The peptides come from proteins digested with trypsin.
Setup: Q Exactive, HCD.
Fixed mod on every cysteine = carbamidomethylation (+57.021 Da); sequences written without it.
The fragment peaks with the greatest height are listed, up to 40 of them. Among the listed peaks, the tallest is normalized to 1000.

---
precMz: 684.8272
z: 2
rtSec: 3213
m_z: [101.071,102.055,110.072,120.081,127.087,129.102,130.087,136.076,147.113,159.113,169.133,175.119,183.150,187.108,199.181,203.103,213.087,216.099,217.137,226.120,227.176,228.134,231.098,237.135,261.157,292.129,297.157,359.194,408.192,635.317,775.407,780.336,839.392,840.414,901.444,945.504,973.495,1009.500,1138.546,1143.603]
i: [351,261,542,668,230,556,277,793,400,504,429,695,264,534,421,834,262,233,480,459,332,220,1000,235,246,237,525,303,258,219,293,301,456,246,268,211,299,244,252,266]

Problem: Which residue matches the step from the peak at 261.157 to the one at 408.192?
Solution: A gap of 147.035 fits methionine (M) with oxidation, residue mass 147.035.

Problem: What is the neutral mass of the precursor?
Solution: Subtract 1.00728 from the m/z and multiply the result by 2: 1367.640 Da.

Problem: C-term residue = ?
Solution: Lysine, i.e. K.

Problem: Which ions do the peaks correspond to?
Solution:
- 231.098: b2
- 203.103: a2
- 120.081: imm(F)
- 129.102: y1-H2O
- 187.108: y2-NH3
- 839.392: y8
- 147.113: y1
- 775.407: y8-CH4SO
- 130.087: y1-NH3
- 213.087: b2-H2O
- 102.055: imm(E)
- 408.192: y4
- 1138.546: y11
- 261.157: y3
- 1009.500: y10
- 228.134: internal-GLG
- 635.317: y6

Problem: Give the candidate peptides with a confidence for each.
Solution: TEEGLGFNIM(ox)GGK (confidence 99%)

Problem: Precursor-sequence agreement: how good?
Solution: The expected m/z is 684.8268, making the error +0.5 ppm.